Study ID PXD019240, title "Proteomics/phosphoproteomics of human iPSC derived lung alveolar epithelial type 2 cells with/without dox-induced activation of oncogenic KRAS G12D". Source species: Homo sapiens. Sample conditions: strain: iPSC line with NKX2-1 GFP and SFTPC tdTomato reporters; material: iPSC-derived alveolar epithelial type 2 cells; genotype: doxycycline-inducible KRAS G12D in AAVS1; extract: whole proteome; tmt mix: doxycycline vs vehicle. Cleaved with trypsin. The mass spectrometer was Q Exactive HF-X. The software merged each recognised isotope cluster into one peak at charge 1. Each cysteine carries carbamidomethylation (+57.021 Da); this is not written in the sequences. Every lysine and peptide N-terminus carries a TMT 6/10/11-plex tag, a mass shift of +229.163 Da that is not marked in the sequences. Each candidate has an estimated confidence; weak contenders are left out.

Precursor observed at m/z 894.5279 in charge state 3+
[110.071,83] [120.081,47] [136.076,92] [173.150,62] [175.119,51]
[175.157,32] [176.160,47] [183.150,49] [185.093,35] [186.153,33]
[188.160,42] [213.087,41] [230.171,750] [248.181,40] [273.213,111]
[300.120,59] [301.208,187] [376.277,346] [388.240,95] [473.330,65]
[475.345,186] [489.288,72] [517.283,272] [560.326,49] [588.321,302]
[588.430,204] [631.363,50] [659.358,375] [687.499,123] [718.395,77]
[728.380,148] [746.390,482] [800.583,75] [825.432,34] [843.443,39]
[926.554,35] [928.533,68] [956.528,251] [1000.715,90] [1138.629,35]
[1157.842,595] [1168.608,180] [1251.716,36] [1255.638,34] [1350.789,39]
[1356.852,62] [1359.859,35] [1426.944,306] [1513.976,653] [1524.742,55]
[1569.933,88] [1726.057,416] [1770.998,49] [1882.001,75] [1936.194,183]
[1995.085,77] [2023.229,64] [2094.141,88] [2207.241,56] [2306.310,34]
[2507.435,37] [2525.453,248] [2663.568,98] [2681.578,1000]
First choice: ASEAASPLPDSPGDKLVIVK
Match confidence: very strong, 99%
Modifications: only the fixed ones; Molecular formula: C112[13C]12H208N25[15N]3O36; Theoretical neutral mass: 2680.5620 Da; Mass error: -0.0 ppm; Explained intensity: 85%; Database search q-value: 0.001; From protein: Tensin-3 (TNS3, Q68CZ2); Position in protein: 1144-1163; Observed mass: 2680.562 Da
Assignments: 376.277 [y(1)]; 475.345 [y(2)]; 588.430 [y(3)]; 687.499 [y(4)]; 800.583 [y(5)]; 1157.842 [y(6)]; 1426.944 [y(9)]; 1513.976 [y(10)]; 1726.057 [y(12)]; 1936.194 [y(14)]; 2023.229 [y(15)]; 301.208 [b(1)]; 388.240 [b(2)]; 517.283 [b(3)]; 588.321 [b(4)]; 659.358 [b(5)]; 746.390 [b(6)]; 843.443 [b(7)]; 956.528 [b(8)]; 1168.608 [b(10)]; 1255.638 [b(11)]; 1524.742 [b(14)]; 1882.001 [b(15)]; 1995.085 [b(16)]; 2094.141 [b(17)]; 2207.241 [b(18)]; 2306.310 [b(19)]; 728.380 [b(6)-H2O]; 825.432 [b(7)-H2O]; 273.213 [a(1)]; 489.288 [a(3)]; 560.326 [a(4)]; 631.363 [a(5)]; 718.395 [a(6)]; 928.533 [a(8)]; 2681.578 [parent]; 185.093 [internal-SP]; 213.087 [internal-PD]; 300.120 [internal-PDS]; 230.171 [whole tag]